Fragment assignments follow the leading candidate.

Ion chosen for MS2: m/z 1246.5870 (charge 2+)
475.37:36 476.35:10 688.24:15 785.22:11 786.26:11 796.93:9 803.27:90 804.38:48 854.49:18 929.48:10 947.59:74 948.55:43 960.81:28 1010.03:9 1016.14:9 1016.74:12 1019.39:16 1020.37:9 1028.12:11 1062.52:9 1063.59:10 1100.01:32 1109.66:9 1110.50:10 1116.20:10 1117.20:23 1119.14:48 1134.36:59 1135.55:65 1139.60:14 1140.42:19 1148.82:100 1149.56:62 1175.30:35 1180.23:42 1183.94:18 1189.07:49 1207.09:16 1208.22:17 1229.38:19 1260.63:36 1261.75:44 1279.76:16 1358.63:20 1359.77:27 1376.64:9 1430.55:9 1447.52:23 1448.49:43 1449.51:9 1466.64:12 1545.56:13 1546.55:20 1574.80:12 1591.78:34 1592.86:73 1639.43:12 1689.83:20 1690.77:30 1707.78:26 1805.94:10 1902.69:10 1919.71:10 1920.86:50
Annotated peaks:
- y2, 475.37
- y4, 947.59
- y5, 1062.52
- y7, 1358.63
- y10, 1689.83
- b4, 688.24
- b5, 803.27
- b7, 1019.39
- b8, 1134.36
- b10, 1430.55
- b11, 1545.56
- b12, 1902.69
- y4-H2O, 929.48
- y7-H3PO4, 1260.63
- y10-H3PO4, 1591.78
- b5-H2O, 785.22
- b11-H3PO4, 1447.52
- b13-H3PO4, 1919.71
- y2 iso1, 476.35
- b5 iso1, 804.38
- y4 iso1, 948.55
- b7 iso1, 1020.37
Sequence: [TMT6plex]-NSQEDSEDS[Phospho]EDK[TMT6plex]DVK[TMT6plex]
P(correct): 0.99
Chemical formula: C90[13C]12H166N22[15N]3O44P | Monoisotopic mass: 2491.1572 Da | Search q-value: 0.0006 | From protein: Nuclear ubiquitous casein and cyclin-dependent kinase substrate 1 (NUCKS1, Q9H1E3) | Precursor neutral mass: 2491.159 Da | Order taken from the database: N1-E4, S6-E7, S9-E10, V14-K15

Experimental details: This sample is of Homo sapiens origin. Recorded for this sample: strain: HEK293T; material: cells; extract: phosphopeptide enrichment (Fe-NTA); fraction: 1. Proteins were digested with trypsin. Spectra from Orbitrap Fusion Lumos, fragmentation method CID. The fragment scans are low resolution (about ±0.5 m/z).